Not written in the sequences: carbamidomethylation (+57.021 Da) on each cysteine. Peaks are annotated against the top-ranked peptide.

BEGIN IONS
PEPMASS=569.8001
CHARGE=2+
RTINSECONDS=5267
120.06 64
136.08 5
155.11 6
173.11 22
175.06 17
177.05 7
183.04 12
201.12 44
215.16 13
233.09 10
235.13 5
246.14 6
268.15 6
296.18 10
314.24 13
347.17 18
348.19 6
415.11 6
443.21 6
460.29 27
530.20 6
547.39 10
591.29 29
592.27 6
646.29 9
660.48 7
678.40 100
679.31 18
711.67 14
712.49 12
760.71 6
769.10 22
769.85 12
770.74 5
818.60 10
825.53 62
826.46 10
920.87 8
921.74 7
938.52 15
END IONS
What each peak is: 120.06 imm. F | 173.11 a2 | 175.06 y1 | 183.04 b2-H2O | 201.12 b2 | 246.14 y2 | 296.18 b3-H2O | 314.24 b3 | 347.17 y3 | 443.21 b4-H2O | 460.29 y4 | 530.20 b5-H2O | 591.29 y5 | 592.27 y5 isotope | 660.48 y6-H2O | 678.40 y6 | 825.53 y7 | 826.46 y7 isotope | 938.52 y8
ID: EALFSMLTAR (99%)
Modifications: none
Formula: C50H83N13O15S
Theoretical neutral mass: 1137.5852 Da
Matched intensity: 71%
Precursor neutral mass: 1137.586 Da
Residues the ladder does not order: E1-A2

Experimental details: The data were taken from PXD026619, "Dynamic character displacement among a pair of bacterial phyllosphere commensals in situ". The study's record names Rhizobium sp. Leaf68 and Sphingomonas sp. Leaf257. Proteolysis was carried out with trypsin. Fragmentation was carried out by HCD, with Orbitrap Fusion as the instrument. Low-resolution MS/MS; allow 0.5 m/z on fragment masses.